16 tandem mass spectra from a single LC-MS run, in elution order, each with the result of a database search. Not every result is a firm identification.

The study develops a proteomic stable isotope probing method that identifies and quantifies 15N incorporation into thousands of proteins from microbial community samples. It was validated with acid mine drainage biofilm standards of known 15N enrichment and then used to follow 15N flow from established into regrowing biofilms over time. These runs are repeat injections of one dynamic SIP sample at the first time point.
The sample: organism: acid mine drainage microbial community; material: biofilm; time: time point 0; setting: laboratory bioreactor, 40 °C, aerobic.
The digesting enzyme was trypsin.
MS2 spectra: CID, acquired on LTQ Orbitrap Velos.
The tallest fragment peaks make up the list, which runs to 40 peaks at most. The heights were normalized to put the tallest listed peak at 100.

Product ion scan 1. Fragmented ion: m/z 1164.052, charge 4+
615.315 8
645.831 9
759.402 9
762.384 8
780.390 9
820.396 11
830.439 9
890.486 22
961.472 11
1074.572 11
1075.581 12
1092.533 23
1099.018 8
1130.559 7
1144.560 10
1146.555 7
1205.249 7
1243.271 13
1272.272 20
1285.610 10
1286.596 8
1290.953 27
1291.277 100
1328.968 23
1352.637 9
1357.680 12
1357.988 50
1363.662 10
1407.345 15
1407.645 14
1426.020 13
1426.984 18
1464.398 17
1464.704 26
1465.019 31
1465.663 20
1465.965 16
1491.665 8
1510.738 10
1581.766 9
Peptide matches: unassigned

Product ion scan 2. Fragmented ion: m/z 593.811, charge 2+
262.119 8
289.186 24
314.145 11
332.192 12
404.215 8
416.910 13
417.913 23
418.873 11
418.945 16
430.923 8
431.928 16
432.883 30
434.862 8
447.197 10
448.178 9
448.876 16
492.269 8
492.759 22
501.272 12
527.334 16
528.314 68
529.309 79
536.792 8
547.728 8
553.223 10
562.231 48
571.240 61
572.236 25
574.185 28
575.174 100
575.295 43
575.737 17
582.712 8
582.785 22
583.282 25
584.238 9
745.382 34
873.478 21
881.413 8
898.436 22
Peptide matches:
* NAQKNNIDAAK	0.95
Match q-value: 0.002
Annotated peaks: 289.186 is y3, 314.145 is b3, 404.215 is y4, 492.269 is y9-H2O(2+), 492.759 is y9-NH3(2+), 501.272 is y9(2+), 536.792 is y10(2+), 745.382 is y7, 873.478 is y8, 881.413 is b8-NH3, 898.436 is b8

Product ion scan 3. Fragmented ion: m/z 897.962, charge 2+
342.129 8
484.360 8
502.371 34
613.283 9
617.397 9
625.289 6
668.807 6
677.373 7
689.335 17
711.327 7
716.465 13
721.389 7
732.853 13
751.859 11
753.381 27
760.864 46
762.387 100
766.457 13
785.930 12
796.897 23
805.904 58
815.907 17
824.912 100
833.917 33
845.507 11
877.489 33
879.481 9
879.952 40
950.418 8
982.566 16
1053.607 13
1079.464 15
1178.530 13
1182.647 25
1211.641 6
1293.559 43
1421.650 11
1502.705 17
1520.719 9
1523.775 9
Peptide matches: no reliable match

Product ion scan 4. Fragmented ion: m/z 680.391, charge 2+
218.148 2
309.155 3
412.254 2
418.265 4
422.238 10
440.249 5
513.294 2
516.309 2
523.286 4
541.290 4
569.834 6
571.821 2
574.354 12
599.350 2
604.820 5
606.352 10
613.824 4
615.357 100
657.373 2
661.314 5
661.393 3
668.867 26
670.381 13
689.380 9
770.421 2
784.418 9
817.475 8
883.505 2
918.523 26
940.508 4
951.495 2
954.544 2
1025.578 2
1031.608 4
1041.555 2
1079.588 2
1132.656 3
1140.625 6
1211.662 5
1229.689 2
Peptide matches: unidentified

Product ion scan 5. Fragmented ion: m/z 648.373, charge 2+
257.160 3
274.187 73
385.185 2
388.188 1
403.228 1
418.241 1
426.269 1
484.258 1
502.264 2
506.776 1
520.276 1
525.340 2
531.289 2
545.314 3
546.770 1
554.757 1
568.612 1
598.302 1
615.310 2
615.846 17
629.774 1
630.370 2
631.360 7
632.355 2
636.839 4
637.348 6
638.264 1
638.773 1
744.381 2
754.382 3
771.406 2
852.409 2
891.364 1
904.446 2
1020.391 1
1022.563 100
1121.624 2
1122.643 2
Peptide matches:
* IVVNVPERDVR	0.55
Annotated peaks: 257.160 is y2-NH3, 274.187 is y2, 426.269 is b4, 484.258 is y8-NH3(2+), 525.340 is b5, 545.314 is y4, 754.382 is y6-NH3, 771.406 is y6, 1022.563 is b9, 1121.624 is b10

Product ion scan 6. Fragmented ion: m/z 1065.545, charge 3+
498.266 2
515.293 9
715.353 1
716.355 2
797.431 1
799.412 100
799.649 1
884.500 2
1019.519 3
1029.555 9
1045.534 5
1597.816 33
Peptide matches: unassigned

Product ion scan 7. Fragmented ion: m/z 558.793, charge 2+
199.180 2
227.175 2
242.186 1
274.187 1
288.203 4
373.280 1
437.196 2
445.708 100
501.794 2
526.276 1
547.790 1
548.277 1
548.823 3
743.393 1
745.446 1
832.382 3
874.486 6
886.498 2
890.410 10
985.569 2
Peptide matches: unknown

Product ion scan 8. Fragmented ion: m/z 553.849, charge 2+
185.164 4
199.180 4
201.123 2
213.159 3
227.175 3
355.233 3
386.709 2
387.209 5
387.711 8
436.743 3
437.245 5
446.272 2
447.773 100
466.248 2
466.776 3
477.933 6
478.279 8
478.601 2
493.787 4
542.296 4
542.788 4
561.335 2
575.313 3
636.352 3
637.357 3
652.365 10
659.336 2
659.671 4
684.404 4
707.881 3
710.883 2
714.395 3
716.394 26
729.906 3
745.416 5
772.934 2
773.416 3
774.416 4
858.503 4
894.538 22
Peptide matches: no peptide assigned

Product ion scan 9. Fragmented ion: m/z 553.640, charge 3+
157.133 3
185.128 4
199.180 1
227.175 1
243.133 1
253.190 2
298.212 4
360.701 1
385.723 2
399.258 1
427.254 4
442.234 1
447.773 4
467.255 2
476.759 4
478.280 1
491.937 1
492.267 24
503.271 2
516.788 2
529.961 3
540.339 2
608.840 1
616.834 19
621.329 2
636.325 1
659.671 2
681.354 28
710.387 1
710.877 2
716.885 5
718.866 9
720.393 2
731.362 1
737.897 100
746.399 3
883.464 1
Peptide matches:
* ALLEINPEFRESLK	0.90
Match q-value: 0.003
Annotated peaks: 157.133 is a2, 185.128 is b2, 199.180 is int. LL-CO, 227.175 is int. LL, 243.133 is int. LE, 298.212 is b3, 399.258 is a4, 427.254 is b4, 492.267 is y12(3+), 503.271 is y8(2+), 529.961 is y13(3+), 540.339 is b5, 616.834 is y10(2+), 681.354 is y11(2+), 737.897 is y12(2+)

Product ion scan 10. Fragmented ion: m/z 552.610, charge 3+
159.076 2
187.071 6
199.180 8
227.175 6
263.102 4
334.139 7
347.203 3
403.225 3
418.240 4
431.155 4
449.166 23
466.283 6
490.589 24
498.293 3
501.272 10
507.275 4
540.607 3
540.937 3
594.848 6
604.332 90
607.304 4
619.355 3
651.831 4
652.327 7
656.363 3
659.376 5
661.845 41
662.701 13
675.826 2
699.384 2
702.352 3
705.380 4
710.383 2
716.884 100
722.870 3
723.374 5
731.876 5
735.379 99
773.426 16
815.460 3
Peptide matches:
* GEFDPDPLFAAHLAR	0.80
Annotated peaks: 159.076 is a2, 187.071 is b2, 263.102 is int. FD, 334.139 is b3, 431.155 is b4-H2O, 449.166 is b4, 490.589 is y13(3+), 498.293 is y9(2+), 604.332 is y11(2+), 661.845 is y12(2+), 735.379 is y13(2+)

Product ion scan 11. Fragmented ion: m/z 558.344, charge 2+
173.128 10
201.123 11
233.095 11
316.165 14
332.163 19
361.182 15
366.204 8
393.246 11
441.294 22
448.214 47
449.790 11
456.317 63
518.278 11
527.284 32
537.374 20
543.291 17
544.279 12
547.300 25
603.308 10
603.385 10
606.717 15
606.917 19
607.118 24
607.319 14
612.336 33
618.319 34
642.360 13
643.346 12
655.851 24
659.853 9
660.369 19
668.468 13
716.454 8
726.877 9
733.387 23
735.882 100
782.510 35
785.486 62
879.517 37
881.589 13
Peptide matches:
* FSVNLVPVIK	0.90
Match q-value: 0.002
Annotated peaks: 316.165 is b3-H2O, 441.294 is y8(2+), 448.214 is b4, 456.317 is y4, 543.291 is b5-H2O, 544.279 is b5-NH3, 642.360 is b6-H2O, 643.346 is b6-NH3, 660.369 is b6, 668.468 is y6, 782.510 is y7

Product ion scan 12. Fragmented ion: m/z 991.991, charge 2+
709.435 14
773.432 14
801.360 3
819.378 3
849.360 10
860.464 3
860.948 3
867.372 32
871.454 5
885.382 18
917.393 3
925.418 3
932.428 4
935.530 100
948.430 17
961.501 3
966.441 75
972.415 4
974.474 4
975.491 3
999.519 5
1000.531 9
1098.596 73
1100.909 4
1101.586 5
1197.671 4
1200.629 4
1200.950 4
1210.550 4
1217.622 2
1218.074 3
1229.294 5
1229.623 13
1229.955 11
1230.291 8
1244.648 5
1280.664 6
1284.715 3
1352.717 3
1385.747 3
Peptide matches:
* TMFSMTSVVPEPM(+15.99)VAIAR	0.90
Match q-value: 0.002
Annotated peaks: 709.435 is y7-CH4SO, 773.432 is y7, 867.372 is b8-H2O, 885.382 is b8, 935.530 is y9-CH4SO, 966.441 is b9-H2O, 999.519 is y9, 1098.596 is y10, 1197.671 is y11, 1210.550 is b11, 1284.715 is y12, 1385.747 is y13

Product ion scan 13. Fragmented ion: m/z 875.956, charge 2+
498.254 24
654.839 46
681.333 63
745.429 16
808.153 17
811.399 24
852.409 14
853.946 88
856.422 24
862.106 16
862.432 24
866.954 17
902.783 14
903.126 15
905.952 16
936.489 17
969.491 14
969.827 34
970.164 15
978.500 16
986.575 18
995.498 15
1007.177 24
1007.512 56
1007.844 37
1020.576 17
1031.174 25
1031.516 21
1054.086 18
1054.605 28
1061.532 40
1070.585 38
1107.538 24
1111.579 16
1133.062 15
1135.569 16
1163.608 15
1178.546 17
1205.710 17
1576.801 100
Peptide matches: unidentified

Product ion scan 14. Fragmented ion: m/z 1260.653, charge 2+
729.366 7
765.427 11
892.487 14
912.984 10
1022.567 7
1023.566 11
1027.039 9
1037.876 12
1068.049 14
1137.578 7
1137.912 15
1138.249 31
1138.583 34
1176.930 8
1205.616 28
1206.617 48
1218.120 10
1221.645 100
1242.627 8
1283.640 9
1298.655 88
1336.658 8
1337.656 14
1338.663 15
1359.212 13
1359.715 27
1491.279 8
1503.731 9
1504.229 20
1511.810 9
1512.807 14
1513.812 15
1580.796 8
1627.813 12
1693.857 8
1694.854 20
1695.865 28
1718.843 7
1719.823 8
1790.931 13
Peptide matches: no confident match

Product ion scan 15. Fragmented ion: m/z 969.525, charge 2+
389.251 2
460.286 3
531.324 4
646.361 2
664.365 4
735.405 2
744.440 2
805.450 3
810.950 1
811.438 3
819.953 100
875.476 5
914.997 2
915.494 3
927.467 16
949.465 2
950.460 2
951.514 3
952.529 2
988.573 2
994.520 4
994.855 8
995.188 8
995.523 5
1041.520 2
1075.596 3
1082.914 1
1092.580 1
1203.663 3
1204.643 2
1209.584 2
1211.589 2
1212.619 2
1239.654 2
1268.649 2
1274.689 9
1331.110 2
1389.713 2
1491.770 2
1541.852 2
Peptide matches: unassigned

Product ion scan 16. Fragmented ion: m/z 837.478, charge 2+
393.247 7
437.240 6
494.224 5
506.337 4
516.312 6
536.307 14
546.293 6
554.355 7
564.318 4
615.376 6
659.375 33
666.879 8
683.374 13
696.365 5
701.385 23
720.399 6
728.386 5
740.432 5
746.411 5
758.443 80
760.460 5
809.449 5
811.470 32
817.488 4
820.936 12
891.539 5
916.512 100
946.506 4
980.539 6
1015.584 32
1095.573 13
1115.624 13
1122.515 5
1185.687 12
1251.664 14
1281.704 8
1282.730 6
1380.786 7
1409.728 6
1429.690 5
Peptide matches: not identified